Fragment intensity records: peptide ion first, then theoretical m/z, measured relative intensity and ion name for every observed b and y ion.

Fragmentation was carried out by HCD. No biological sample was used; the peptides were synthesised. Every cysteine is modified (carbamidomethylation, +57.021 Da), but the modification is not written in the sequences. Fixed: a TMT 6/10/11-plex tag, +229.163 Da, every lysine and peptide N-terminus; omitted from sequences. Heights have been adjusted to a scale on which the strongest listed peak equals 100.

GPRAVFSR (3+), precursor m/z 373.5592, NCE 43
```
175.119;100 "y1"
287.192;81 "b1"
270.676;35 "b3²⁺"
409.219;32 "y3"
579.325;21 "y5"
262.151;16 "y2"
508.288;16 "y4"
306.195;10 "b4²⁺"
355.729;2 "b5²⁺"
416.743;2 "y7²⁺"
```

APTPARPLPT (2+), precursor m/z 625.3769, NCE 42
```
301.207;100 "b1"
217.118;85 "y2"
499.308;73 "b3"
949.547;60 "y9"
751.446;23 "y7"
412.253;22 "b6²⁺"
398.260;16 "b2"
667.398;14 "b5"
427.255;6 "y4"
460.779;6 "b7²⁺"
517.321;6 "b8²⁺"
852.494;5 "y8"
1033.636;5 "b8"
583.356;4 "y5"
330.202;3 "y3"
654.393;3 "y6"
565.848;2 "b9²⁺"
823.499;1 "b6"
```

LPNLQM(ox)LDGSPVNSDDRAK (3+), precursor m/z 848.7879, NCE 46
```
343.254;100 "b1"
554.350;46 "b3"
302.211;31 "y3²⁺"
376.276;30 "y1"
447.313;30 "y2"
603.414;30 "y3"
359.724;26 "y4²⁺"
718.441;25 "y4"
687.862;20 "y11²⁺"
615.836;18 "y9²⁺"
667.434;16 "b4"
795.493;14 "b5"
1230.664;9 "y9"
1374.718;8 "y11"
417.238;5 "y5²⁺"
1034.543;5 "y7"
440.307;4 "b2"
517.775;3 "y7²⁺"
920.500;3 "y6"
1489.744;3 "y12"
745.376;2 "y12²⁺"
801.918;2 "y13²⁺"
833.468;2 "y5"
1133.611;2 "y8"
```

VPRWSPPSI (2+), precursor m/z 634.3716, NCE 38
```
413.239;100 "y4"
329.239;67 "b1"
939.505;59 "y8"
428.256;26 "b5²⁺"
316.187;23 "y3"
568.824;23 "b8²⁺"
525.308;21 "b7²⁺"
855.504;14 "b5"
476.782;13 "b6²⁺"
219.134;6 "y2"
582.393;6 "b3"
384.740;5 "b4²⁺"
132.102;4 "y1"
500.271;4 "y5"
```

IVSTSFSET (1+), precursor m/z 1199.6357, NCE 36
```
343.254;100 "b1"
442.323;59 "b2"
529.355;45 "b3"
717.434;33 "b5"
630.402;28 "b4"
864.503;11 "b6"
951.535;11 "b7"
1080.578;6 "b8"
```

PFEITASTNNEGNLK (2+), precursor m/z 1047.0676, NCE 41
```
603.334;100 "b3"
376.276;55 "y1"
474.291;34 "b2"
716.418;28 "b4"
660.424;24 "y4"
817.466;22 "b5"
489.360;20 "y2"
888.503;11 "b6"
789.467;10 "y5"
975.535;6 "b7"
903.510;4 "y6"
327.223;3 "b1"
1017.553;3 "y7"
1118.600;3 "y8"
1205.632;3 "y9"
1190.625;2 "b9"
```

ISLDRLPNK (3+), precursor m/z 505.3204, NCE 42
```
587.371;100 "y3"
376.276;95 "y1"
658.397;47 "b4"
428.782;38 "y5²⁺"
407.753;37 "b5²⁺"
430.286;37 "b2"
490.319;36 "y2"
343.254;26 "b1"
543.370;23 "b3"
586.353;21 "y8²⁺"
700.456;21 "y4"
294.189;11 "y3²⁺"
569.843;6 "b8²⁺"
464.295;4 "b6²⁺"
1171.700;4 "y8"
```

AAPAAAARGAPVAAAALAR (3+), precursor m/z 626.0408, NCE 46
```
175.119;100 "y1"
301.207;74 "b1"
372.244;73 "b2"
611.371;40 "b5"
652.885;40 "b13²⁺"
540.334;39 "b4"
688.404;31 "b14²⁺"
839.510;30 "y9"
617.367;27 "b12²⁺"
643.389;21 "y7"
682.409;21 "b6"
519.306;20 "b10²⁺"
967.568;20 "y11"
723.923;14 "b15²⁺"
246.156;13 "y2"
572.352;10 "y6"
753.446;10 "b7"
430.277;8 "y4"
455.277;8 "b8²⁺"
501.314;8 "y5"
742.457;8 "y8"
752.939;7 "y17²⁺"
359.240;6 "y3"
469.297;5 "b3"
759.441;5 "b16²⁺"
910.547;5 "y10"
483.788;4 "b9²⁺"
788.458;4 "y18²⁺"
455.777;3 "y10²⁺"
567.833;3 "b11²⁺"
420.259;2 "y9²⁺"
484.288;2 "y11²⁺"
562.338;2 "y12²⁺"
633.375;2 "y14²⁺"
668.894;2 "y15²⁺"
704.413;2 "y16²⁺"
851.502;2 "b18²⁺"
597.857;1 "y13²⁺"
1134.658;1 "b11"
```

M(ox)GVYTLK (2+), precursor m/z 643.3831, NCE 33
```
376.276;100 "y1"
753.471;97 "y4"
909.561;72 "y6"
590.407;62 "y3"
377.206;54 "b1"
489.360;48 "y2"
533.295;48 "b3"
696.359;19 "b4"
852.539;14 "y5"
434.227;11 "b2"
797.406;11 "b5"
```

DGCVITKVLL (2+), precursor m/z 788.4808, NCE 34
```
666.391;100 "b8²⁺"
616.857;88 "b7²⁺"
722.934;73 "b9²⁺"
345.197;34 "b1"
661.318;26 "b4"
774.402;25 "b5"
562.249;22 "b3"
802.560;18 "y5"
915.644;10 "y6"
1231.765;9 "y9"
701.512;8 "y4"
875.449;8 "b6"
402.219;7 "b2"
1014.712;4 "y7"
```

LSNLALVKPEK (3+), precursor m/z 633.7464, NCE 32
```
649.434;100 "b8²⁺"
602.371;74 "y3"
778.992;29 "y10²⁺"
480.318;19 "y4²⁺"
728.450;17 "b5"
343.254;14 "b1"
841.534;14 "b6"
376.276;12 "y1"
529.852;12 "y5²⁺"
586.394;12 "y6²⁺"
621.913;12 "y7²⁺"
657.413;12 "b4"
762.482;10 "b10²⁺"
940.603;10 "b7"
959.629;10 "y4"
544.329;7 "b3"
678.455;7 "y8²⁺"
735.476;7 "y9²⁺"
430.286;5 "b2"
505.318;2 "y2"
1058.697;2 "y5"
```

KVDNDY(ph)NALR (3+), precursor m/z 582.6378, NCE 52
```
175.119;100 "y1"
515.800;77 "b5²⁺"
401.265;47 "b3²⁺"
294.218;16 "b1²⁺"
288.203;15 "y2"
458.287;15 "b4²⁺"
359.240;13 "y3"
716.313;13 "y5"
343.752;6 "b2²⁺"
473.283;5 "y4"
587.428;5 "b1"
945.383;4 "y7"
694.337;2 "b7²⁺"
1030.593;2 "b5"
1060.410;2 "y8"
```